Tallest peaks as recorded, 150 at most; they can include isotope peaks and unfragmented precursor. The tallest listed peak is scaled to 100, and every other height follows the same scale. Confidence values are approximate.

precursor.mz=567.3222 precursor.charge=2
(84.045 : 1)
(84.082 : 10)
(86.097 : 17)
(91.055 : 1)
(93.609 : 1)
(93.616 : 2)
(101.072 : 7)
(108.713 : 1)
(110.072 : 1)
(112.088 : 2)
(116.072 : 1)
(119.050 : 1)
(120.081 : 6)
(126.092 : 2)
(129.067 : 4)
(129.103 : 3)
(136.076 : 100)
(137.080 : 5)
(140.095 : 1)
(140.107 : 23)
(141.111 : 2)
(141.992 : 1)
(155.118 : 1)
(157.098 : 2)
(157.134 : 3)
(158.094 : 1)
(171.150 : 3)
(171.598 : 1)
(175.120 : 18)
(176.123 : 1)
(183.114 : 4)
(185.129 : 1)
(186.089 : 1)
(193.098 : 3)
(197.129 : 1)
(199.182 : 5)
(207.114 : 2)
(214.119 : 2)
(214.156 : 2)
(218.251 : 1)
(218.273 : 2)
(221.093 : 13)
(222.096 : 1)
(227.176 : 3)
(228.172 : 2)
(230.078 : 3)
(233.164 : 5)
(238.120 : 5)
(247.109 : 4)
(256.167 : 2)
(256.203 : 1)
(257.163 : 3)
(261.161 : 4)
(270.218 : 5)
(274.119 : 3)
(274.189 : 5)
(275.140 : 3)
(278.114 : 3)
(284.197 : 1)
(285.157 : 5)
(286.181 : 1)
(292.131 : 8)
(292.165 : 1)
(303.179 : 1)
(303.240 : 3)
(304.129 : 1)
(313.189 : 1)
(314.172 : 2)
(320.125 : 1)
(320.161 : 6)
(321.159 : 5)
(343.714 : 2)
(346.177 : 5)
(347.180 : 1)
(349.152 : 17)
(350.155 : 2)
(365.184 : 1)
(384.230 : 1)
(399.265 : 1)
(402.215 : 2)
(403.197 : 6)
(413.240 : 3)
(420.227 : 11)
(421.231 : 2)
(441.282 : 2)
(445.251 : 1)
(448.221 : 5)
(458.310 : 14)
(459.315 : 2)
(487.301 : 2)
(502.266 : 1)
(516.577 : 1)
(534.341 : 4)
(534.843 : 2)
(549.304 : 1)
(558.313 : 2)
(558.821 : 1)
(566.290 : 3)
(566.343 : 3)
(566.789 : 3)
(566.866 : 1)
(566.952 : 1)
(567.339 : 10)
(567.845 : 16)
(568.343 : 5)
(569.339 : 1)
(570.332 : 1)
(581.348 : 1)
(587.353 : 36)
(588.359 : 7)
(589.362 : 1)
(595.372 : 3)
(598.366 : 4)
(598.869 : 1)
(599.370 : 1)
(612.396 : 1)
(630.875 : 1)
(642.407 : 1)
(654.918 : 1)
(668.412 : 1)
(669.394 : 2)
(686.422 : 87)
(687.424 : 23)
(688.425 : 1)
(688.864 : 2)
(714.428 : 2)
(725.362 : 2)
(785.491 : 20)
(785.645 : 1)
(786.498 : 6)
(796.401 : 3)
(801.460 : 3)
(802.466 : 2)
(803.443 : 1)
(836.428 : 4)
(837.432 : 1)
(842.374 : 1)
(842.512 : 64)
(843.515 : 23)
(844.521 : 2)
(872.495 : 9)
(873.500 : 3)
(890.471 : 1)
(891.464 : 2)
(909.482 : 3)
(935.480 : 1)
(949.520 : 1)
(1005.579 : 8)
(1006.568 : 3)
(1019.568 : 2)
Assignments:
84.045: E-H2O immonium
101.072: a(2)
112.088: R-NH3 immonium
129.067: b(2)
129.103: int GV-CO
136.076: Y immonium
137.080: Y immonium 13C
157.098: int GV
158.094: y(1)-NH3
175.120: y(1)
176.123: y(1) 13C
193.098: int YG-CO
221.093: int YG
222.096: int YG 13C
256.167: int GVV
256.203: int K(+56.03)V-CO
257.163: y(2)-NH3
274.119: b(3)-H2O
274.189: y(2)
284.197: int K(+56.03)V
292.131: b(3)
314.172: int EK(+56.03)
320.161: int YGV
321.159: a(4)
343.714: y(5)²⁺
349.152: b(4)
350.155: b(4) 13C
413.240: int VEK(+56.03)
420.227: a(5)
421.231: a(5) 13C
441.282: y(3)-NH3
448.221: b(5)
458.310: y(3)
459.315: y(3) 13C
558.313: prec-H2O²⁺
569.339: y(4)-H2O
570.332: y(4)-NH3
587.353: y(4)
588.359: y(4) 13C
589.362: y(4) 13C2
668.412: y(5)-H2O
669.394: y(5)-NH3
686.422: y(5)
687.424: y(5) 13C
688.425: y(5) 13C2
785.491: y(6)
786.498: y(6) 13C
842.512: y(7)
843.515: y(7) 13C
844.521: y(7) 13C2
1005.579: y(8)
Suggested sequence: GAYGVVEK(+56.03)VR [good]
Modifications: propionylation on K8
Calculated monoisotopic mass: 1132.6241 Da
Bond coverage: 8 of 9
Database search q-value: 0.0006
Source protein: Dual specificity mitogen-activated protein kinase kinase 3 (MAP2K3, P46734)
Location: 73-82
Observed mass: 1132.630 Da
Residues the ladder does not order: G1-A2

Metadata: The sample derives from Homo sapiens. Enzyme: trypsin. Precursors were fragmented using HCD; instrument: Q Exactive HF.